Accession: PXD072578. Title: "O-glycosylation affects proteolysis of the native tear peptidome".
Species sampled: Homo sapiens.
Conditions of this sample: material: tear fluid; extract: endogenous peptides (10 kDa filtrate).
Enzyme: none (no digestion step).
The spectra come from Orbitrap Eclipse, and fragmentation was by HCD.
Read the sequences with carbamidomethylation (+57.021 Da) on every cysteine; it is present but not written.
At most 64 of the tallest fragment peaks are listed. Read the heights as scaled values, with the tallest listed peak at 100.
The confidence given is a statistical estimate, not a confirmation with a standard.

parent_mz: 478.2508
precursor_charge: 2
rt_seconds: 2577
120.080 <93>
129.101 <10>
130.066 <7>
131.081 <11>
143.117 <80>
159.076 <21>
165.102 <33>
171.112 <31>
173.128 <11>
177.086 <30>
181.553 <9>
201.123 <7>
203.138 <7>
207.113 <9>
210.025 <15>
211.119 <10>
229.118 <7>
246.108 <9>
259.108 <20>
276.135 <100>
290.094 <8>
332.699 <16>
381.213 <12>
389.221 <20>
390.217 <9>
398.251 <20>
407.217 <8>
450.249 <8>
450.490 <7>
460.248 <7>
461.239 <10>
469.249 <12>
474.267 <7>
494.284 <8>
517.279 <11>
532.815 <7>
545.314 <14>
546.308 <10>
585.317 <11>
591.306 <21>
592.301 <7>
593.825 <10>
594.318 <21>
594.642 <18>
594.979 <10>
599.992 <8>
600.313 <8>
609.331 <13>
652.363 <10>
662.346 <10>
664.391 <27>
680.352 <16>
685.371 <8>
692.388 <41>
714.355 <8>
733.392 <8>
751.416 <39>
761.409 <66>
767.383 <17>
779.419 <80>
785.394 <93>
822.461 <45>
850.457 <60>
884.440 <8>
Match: AVARFFSAS, 0.99
Modifications: none
Elemental formula: C44H66N12O12
Share of listed intensity explained: 55%
Neutral mass: 954.487 Da
What each peak is: {"Imm-F": 120.080, "a_2": 143.117, "y_2-H2O": 159.076, "b_2": 171.112, "y_2": 177.086, "y_3-H2O": 246.108, "b_7++": 390.217, "b_4": 398.251, "precursor-H2O++": 469.249, "b_5": 545.314, "a_6": 664.391, "b_6": 692.388, "y_6": 714.355, "b_7-H2O": 761.409, "y_7-H2O": 767.383, "b_7": 779.419, "y_7": 785.394, "a_8": 822.461, "b_8": 850.457}